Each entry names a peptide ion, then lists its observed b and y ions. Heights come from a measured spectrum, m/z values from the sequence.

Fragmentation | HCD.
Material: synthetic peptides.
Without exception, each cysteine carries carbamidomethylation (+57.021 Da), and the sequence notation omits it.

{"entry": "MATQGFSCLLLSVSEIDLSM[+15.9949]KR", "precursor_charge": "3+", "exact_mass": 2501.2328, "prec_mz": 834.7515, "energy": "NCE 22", "Mz": [175.119, 203.085, 304.133, 432.191, 489.213, 597.313, 636.281, 640.829, 650.365, 697.371, 723.313, 753.913, 765.392, 810.455, 878.476, 890.471, 933.987, 1007.519, 1007.521, 1036.032, 1094.551, 1100.061, 1109.512, 1150.585, 1164.568, 1186.103, 1280.651], "rel": [21, 132, 93, 87, 44, 18, 38, 26, 20, 45, 15, 57, 28, 42, 31, 88, 433, 258, 258, 999, 48, 269, 20, 194, 16, 48, 30], "ion": ["y1", "b2", "b3", "b4", "b5", "y10^2", "b6", "y11^2", "y5", "y12^2", "b7", "y13^2", "y6", "y14^2", "y7", "y15^2", "y16^2", "y8", "y17^2", "y18^2", "y9", "y19^2", "b10", "y20^2", "b21^2", "y21^2", "y11"]}

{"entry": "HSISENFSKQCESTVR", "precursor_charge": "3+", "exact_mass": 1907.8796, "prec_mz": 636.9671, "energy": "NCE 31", "Mz": [175.119, 225.098, 338.182, 440.203, 462.267, 504.251, 547.767, 554.257, 579.781, 591.310, 668.300, 678.322, 742.844, 751.340, 786.360, 815.368, 842.902, 879.399, 886.418, 902.400, 1007.494, 1030.495, 1094.526], "rel": [474, 661, 130, 119, 398, 205, 255, 185, 164, 250, 295, 142, 146, 954, 492, 264, 550, 989, 999, 315, 267, 169, 330], "ion": ["y1", "b2", "b3", "y7^2", "y4", "y8^2", "y9^2", "b5", "b10^2", "y5", "b6", "y11^2", "y12^2", "y6", "y13^2", "b7", "y14^2", "y7", "y15^2", "b8", "y8", "b9", "y9"]}

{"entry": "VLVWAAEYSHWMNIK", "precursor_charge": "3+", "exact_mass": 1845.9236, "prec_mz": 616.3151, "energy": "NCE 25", "Mz": [147.113, 213.160, 260.197, 312.228, 374.240, 539.761, 604.282, 639.800, 675.319, 691.360, 768.359, 817.893, 828.419, 874.435, 915.451, 1078.514, 1207.556, 1278.594, 1349.631], "rel": [54, 551, 22, 90, 14, 18, 44, 210, 570, 43, 883, 999, 38, 118, 68, 41, 35, 24, 18], "ion": ["y1", "b2", "y2", "b3", "y3", "y8^2", "y9^2", "y10^2", "y11^2", "y5", "y12^2", "y13^2", "y6", "y14^2", "y7", "y8", "y9", "y10", "y11"]}

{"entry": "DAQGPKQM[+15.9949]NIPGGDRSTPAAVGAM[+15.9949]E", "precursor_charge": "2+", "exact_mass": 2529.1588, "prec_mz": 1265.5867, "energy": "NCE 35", "Mz": [187.071, 295.096, 315.130, 372.151, 423.154, 469.204, 522.223, 597.299, 725.358, 761.350, 969.460, 986.436, 1004.979, 1054.513, 1083.024, 1099.520, 1105.531, 1108.525, 1118.542, 1208.073, 1431.653], "rel": [211, 985, 199, 602, 242, 180, 503, 383, 887, 856, 247, 425, 442, 525, 200, 694, 437, 386, 411, 360, 999], "ion": ["b2", "y2", "b3", "b4", "y4", "b5", "y5", "b6", "b7", "y8", "b19^2", "b9", "b20^2", "b21^2", "b22^2", "b10", "y11", "y22^2", "b23^2", "y24^2", "y15"]}

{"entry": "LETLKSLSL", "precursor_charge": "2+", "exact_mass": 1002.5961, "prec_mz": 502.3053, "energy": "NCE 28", "Mz": [132.102, 219.134, 243.134, 330.718, 332.218, 344.182, 381.242, 393.242, 419.250, 436.758, 445.763, 457.266, 547.345, 585.361, 660.429, 672.393, 761.477, 785.477, 872.509, 890.519], "rel": [203, 268, 675, 2, 15, 100, 22, 3, 19, 25, 4, 17, 216, 17, 166, 66, 999, 59, 214, 214], "ion": ["y1", "y2", "b2", "y6^2", "y3", "b3", "y7^2", "b7^2", "y4", "b8^2", "y8^2", "b4", "y5", "b5", "y6", "b6", "y7", "b7", "b8", "y8"]}

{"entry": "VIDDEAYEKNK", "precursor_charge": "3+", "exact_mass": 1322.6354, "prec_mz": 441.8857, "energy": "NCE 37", "Mz": [147.113, 213.160, 261.156, 341.182, 376.701, 389.251, 441.222, 443.214, 498.735, 518.293, 556.249, 589.272, 681.357, 752.394, 881.436, 996.463, 1111.490], "rel": [420, 174, 999, 125, 101, 715, 142, 38, 59, 550, 112, 85, 705, 546, 106, 75, 145], "ion": ["y1", "b2", "y2", "y5^2", "y6^2", "y3", "y7^2", "b4", "y8^2", "y4", "y9^2", "b10^2", "y5", "y6", "y7", "y8", "y9"]}

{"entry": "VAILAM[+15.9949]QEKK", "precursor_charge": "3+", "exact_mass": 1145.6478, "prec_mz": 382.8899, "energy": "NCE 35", "Mz": [147.113, 171.113, 275.208, 375.694, 404.250, 432.236, 488.778, 524.297, 532.309, 679.344, 750.381, 863.466], "rel": [572, 661, 336, 335, 115, 418, 139, 97, 138, 324, 999, 693], "ion": ["y1", "b2", "y2", "y6^2", "y3", "y7^2", "y8^2", "y9^2", "y4", "y5", "y6", "y7"]}

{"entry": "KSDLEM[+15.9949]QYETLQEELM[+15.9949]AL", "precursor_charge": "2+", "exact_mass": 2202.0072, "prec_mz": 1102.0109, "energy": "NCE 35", "Mz": [132.102, 203.139, 216.134, 331.161, 350.174, 444.245, 463.258, 570.747, 573.288, 621.271, 677.813, 720.323, 741.843, 806.364, 848.382, 870.885, 1011.445, 1140.488, 1241.535, 1354.620, 1355.640], "rel": [117, 115, 55, 160, 999, 249, 239, 177, 517, 404, 89, 304, 180, 421, 437, 141, 447, 548, 473, 403, 77], "ion": ["y1", "y2", "b2", "b3", "y3", "b4", "y4", "b9^2", "b5", "b10^2", "b11^2", "b6", "b12^2", "b13^2", "b7", "b14^2", "b8", "b9", "b10", "b11", "y11"]}